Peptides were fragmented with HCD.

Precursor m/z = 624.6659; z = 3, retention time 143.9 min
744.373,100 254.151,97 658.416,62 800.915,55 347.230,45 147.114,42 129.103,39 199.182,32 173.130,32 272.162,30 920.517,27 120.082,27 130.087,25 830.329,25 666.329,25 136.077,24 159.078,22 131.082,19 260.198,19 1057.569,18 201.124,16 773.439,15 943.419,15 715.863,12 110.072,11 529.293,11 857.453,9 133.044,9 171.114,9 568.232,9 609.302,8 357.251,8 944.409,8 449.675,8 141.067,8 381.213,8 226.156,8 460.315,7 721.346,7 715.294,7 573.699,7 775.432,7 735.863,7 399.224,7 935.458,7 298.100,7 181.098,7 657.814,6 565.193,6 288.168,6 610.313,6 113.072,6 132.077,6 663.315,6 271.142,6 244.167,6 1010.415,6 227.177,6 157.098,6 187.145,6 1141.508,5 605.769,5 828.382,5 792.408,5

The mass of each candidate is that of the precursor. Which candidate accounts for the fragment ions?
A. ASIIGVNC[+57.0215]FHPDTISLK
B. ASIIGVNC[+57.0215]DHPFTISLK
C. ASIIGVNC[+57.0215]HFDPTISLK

Choose C, ASIIGVNC[+57.0215]HFDPTISLK. Match counts for b and y ions: 15 for A, 14 for B and 17 for C.

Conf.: 0.99
Assignments: {"y1 +K": 147.114, "y2 +L": 260.198, "y3 +S": 347.230, "y4 +I": 460.315, "y6 +PT": 658.416, "y7 +D": 773.439, "y8 +F": 920.517, "y9 +H": 1057.569, "y9^2+": 529.293, "y10^2+ +C[+57.0215]": 609.302, "y11^2+ +N": 666.329, "y12^2+ +V": 715.863, "y13^2+ +G": 744.373, "y14^2+ +I": 800.915, "y15^2+ +I": 857.453, "b2 +AS": 159.078, "b3 +I": 272.162, "y1-H2O": 129.103, "y1-NH3": 130.087, "y11-NH3^2+": 657.814, "y13-NH3^2+": 735.863, "y14-NH3^2+": 792.408, "b2-H2O": 141.067, "b3-H2O": 254.151, "a2": 131.082, "a3": 244.167, "int GV": 157.098, "int IG": 171.114, "int SI-CO": 173.130, "int II-CO": 199.182, "int SI": 201.124, "int II": 227.177, "int GVN": 271.142, "int C[+57.0215]H": 298.100, "int PTIS": 399.224, "immonium H": 110.072, "immonium F": 120.082, "immonium C(cam)": 133.044}